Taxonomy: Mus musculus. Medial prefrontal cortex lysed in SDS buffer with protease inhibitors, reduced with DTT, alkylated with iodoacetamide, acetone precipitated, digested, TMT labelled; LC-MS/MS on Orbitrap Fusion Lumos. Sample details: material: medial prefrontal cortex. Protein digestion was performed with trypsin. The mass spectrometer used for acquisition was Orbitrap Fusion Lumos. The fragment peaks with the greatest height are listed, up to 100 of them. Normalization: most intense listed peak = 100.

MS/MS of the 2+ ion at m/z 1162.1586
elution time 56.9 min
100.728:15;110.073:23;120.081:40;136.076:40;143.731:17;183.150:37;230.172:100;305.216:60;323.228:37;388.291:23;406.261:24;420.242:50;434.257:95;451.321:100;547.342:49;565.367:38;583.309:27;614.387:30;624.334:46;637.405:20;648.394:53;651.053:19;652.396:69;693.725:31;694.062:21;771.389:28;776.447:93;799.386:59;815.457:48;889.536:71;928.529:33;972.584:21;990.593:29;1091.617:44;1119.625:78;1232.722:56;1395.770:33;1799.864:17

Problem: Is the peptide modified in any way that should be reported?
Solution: Yes, modified as follows: a TMTpro tag on the N-terminus and a TMTpro tag on K14.

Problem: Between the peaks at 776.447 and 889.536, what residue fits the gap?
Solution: The residue mass of leucine or isoleucine (L/I) is 113.084, which matches the gap of 113.089.

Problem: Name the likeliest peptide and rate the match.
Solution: (+304.21)-ELTQLTELYLYSNK(+304.21)
Reliability: high

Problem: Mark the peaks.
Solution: y1 at 451.321; b1 at 434.257; b4 at 776.447; b7 at 1119.625; b5 at 889.536; y3 at 652.396; cleaved tag at 305.216; b8 at 1232.722; b3 at 648.394; b2 at 547.342; y4 at 815.457; y6 at 1091.617; imm(Y) at 136.076; y2 at 565.367; b9 at 1395.770; y5 at 928.529; b6 at 990.593; a1 at 406.261; b6-H2O at 972.584

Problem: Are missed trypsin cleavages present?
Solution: None.

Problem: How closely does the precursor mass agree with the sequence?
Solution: The mass error is +2.5 ppm, as the calculated m/z is 1162.1557.

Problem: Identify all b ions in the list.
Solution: b1, b2, b3, b4, b5, b6, b7, b8 and b9.

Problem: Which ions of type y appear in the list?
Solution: y1, y2, y3, y4, y5 and y6.